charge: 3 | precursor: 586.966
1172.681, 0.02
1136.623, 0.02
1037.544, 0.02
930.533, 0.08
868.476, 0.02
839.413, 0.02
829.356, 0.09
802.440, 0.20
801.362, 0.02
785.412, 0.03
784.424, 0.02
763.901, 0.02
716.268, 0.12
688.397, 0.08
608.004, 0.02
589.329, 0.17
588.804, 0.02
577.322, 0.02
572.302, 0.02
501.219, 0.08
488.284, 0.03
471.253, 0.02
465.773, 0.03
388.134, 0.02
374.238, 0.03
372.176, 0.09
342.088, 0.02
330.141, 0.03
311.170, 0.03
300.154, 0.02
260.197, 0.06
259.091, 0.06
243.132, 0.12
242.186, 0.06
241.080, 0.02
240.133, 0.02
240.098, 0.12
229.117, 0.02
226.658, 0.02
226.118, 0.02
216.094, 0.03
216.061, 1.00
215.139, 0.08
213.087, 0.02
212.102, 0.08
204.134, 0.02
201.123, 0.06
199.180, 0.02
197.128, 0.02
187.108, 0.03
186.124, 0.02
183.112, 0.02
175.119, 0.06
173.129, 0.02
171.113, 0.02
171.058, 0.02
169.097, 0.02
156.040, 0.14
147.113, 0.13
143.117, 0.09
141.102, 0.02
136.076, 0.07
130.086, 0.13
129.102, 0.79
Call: [Carbamyl]-GDLEEELKNVTNNLK
Match probability: 0.99
Chemical formula: C73H123N21O29; Share of listed intensity explained: 77%; Taxon: Homo sapiens; Observed mass: 1757.876 Da; Order not shown by the fragments: G1-D2, L3-E6
Annotation:
1172.681, 0.02 = unassigned
1136.623, 0.02 = unassigned
1037.544, 0.02 = unassigned
930.533, 0.08 = y8
868.476, 0.02 = unassigned
839.413, 0.02 = unassigned
829.356, 0.09 = b7
802.440, 0.20 = y7
801.362, 0.02 = a7
785.412, 0.03 = y7-NH3
784.424, 0.02 = y7-H2O
763.901, 0.02 = y13-NH3(2+)
716.268, 0.12 = b6
688.397, 0.08 = y6
608.004, 0.02 = unassigned
589.329, 0.17 = y5
588.804, 0.02 = unassigned
577.322, 0.02 = unassigned
572.302, 0.02 = y5-NH3
501.219, 0.08 = int(LEEE)
488.284, 0.03 = y4
471.253, 0.02 = y4-NH3
465.773, 0.03 = y8(2+)
388.134, 0.02 = int(EEE)
374.238, 0.03 = y3
372.176, 0.09 = int(LEE)
342.088, 0.02 = unassigned
330.141, 0.03 = int(TNN)
311.170, 0.03 = unassigned
300.154, 0.02 = unassigned
260.197, 0.06 = y2
259.091, 0.06 = int(EE)
243.132, 0.12 = int(LE)
242.186, 0.06 = y2-H2O
241.080, 0.02 = int(EE-H2O)
240.133, 0.02 = unassigned
240.098, 0.12 = unassigned
229.117, 0.02 = int(DL)
226.658, 0.02 = unassigned
226.118, 0.02 = unassigned
216.094, 0.03 = unassigned
216.061, 1.00 = b2
215.139, 0.08 = int(LE-CO)
213.087, 0.02 = unassigned
212.102, 0.08 = unassigned
204.134, 0.02 = unassigned
201.123, 0.06 = int(VT)
199.180, 0.02 = unassigned
197.128, 0.02 = unassigned
187.108, 0.03 = unassigned
186.124, 0.02 = unassigned
183.112, 0.02 = int(VT-H2O)
175.119, 0.06 = unassigned
173.129, 0.02 = int(VT-CO)
171.113, 0.02 = unassigned
171.058, 0.02 = unassigned
169.097, 0.02 = unassigned
156.040, 0.14 = unassigned
147.113, 0.13 = y1
143.117, 0.09 = unassigned
141.102, 0.02 = unassigned
136.076, 0.07 = unassigned
130.086, 0.13 = y1-NH3
129.102, 0.79 = y1-H2O

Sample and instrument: Species sampled: Homo sapiens. Fragmentation method: HCD.